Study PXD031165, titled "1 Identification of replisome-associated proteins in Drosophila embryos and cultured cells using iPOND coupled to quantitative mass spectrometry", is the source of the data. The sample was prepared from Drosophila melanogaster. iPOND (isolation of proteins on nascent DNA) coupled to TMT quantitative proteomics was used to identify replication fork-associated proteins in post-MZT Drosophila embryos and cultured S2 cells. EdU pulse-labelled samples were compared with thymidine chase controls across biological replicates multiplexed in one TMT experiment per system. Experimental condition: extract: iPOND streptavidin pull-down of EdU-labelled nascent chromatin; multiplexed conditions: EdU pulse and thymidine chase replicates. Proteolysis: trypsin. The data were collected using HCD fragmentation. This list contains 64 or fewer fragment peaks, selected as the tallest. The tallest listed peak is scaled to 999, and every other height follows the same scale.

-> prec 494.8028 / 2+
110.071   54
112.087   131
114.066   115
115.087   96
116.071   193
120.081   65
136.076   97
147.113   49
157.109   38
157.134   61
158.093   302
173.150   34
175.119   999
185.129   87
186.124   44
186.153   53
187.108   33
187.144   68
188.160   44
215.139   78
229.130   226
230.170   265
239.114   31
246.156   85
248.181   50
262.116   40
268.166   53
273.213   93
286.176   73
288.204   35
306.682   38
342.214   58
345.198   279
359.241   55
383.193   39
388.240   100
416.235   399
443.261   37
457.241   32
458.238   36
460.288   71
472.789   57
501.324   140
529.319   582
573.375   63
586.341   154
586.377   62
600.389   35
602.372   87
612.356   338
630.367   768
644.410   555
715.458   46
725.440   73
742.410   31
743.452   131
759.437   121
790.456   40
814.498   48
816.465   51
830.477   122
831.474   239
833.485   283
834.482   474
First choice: [TMT6plex]-DALTIAR - 0.99
Mods: a TMT 6/10/11-plex tag on the N-terminus
Formula: C40[13C]4H78N11[15N]O13
Error: -0.5 ppm
Matched intensity: 68%
Observed mass: 987.591 Da
Peak annotations: R-NH3 immonium (112.087) | y(1)-H2O (157.109) | AL-CO internal (157.134) | y(1)-NH3 (158.093) | y(1) (175.119) | AL internal (185.129) | LT-CO internal (187.144) | LT internal (215.139) | y(2)-NH3 (229.130) | tag ion (230.170) | y(2) (246.156) | ALT-H2O internal (268.166) | ALT internal (286.176) | y(3)-NH3 (342.214) | b(1) (345.198) | y(3) (359.241) | a(2) (388.240) | b(2) (416.235) | y(4)-NH3 (443.261) | y(4) (460.288) | a(3) (501.324) | b(3) (529.319) | y(5) (573.375) | a(4) (602.372) | b(4)-H2O (612.356) | b(4) (630.367) | y(6) (644.410) | a(5) (715.458) | b(5)-H2O (725.440) | b(5) (743.452)